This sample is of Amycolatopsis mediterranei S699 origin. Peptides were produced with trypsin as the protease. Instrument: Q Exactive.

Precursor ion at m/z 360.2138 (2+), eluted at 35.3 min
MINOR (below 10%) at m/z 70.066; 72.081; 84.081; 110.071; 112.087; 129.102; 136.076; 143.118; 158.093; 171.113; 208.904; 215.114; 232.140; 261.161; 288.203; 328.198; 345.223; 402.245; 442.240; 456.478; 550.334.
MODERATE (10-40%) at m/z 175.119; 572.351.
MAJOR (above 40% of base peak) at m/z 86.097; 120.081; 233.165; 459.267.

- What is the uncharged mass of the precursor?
  Take the m/z, subtract 1.00728, multiply what remains by 2, and you get 718.413 Da.

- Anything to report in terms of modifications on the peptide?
  No, nothing to report.

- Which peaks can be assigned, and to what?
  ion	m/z
y1+ +R	175.119
y2+ +G	232.140
y3+ +I	345.223
y4+ +G	402.245
y5+ +G	459.267
y6+ +L	572.351
b2+ +FL	261.161
y1-NH3+	158.093
y2-NH3+	215.114
y3-NH3+	328.198
y5-NH3+	442.240
a2+	233.165
LG-CO internal	143.118
LG internal	171.113
Imm-L/I	86.097
Imm-R-NH3	112.087
Imm-F	120.081

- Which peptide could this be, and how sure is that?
  FLGGIGR
Confidence in the match: 99%

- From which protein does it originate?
  1D-myo-inositol 2-acetamido-2-deoxy-alpha-D-glucopyranoside deacetylase (mshB, A0A9R0P5J2), residues 90 to 96.

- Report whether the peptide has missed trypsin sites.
  None.

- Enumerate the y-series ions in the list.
  y1, y2, y3, y4, y5 and y6.

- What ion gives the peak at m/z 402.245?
  At m/z 402.245 the ion is y4+, which denotes the last 4 residues (GIGR), charge 1+.